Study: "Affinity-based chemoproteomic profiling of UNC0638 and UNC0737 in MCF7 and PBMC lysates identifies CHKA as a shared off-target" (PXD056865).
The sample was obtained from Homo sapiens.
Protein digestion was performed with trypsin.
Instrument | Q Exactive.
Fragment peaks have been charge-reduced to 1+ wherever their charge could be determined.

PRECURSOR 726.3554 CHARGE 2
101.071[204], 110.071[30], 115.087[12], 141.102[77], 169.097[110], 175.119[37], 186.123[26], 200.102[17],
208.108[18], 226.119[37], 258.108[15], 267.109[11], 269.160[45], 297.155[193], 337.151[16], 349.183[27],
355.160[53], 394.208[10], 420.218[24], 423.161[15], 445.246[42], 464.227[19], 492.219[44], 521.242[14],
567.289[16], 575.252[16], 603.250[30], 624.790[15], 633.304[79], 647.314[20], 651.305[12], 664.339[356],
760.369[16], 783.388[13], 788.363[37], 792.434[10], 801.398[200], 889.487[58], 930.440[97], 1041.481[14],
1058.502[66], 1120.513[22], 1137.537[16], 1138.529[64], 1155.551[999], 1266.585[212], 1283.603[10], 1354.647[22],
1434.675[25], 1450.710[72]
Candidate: PAQPQEHPFASSR, probability 99%
Formula: C63H94N20O20 | Theoretical neutral mass: 1450.6953 Da | Error: +0.6 ppm | Share of listed intensity explained: 89% | Bond coverage: 11 of 12 | Protein match: Protein transport protein Sec23B (SEC23B, Q15437) | Measured neutral mass: 1450.696 Da
What each peak is: y1 +R at 175.119; y3 +SS at 349.183; y4 +A at 420.218; y5 +F at 567.289; y6 +P at 664.339; y7 +H at 801.398; y8 +E at 930.440; y9 +Q at 1058.502; y10 +P at 1155.551; y11 +Q at 1283.603; y12 +A at 1354.647; b2 +PA at 169.097; b3 +Q at 297.155; b4 +P at 394.208; b6 +QE at 651.305; b7 +H at 788.363; y6-NH3 at 647.314; y7-H2O at 783.388; y9-NH3 at 1041.481; y9-NH3(2+) at 521.242; y10-H2O at 1137.537; y10-NH3 at 1138.529; y11-NH3 at 1266.585; b6-H2O at 633.304; a2 at 141.102; a3 at 269.160; a7 at 760.369; internal AQ at 200.102; internal QP at 226.119; internal QE at 258.108; internal EH at 267.109; internal PQE-H2O at 337.151; internal PQE at 355.160; internal PQEH at 492.219; Q immonium at 101.071; H immonium at 110.071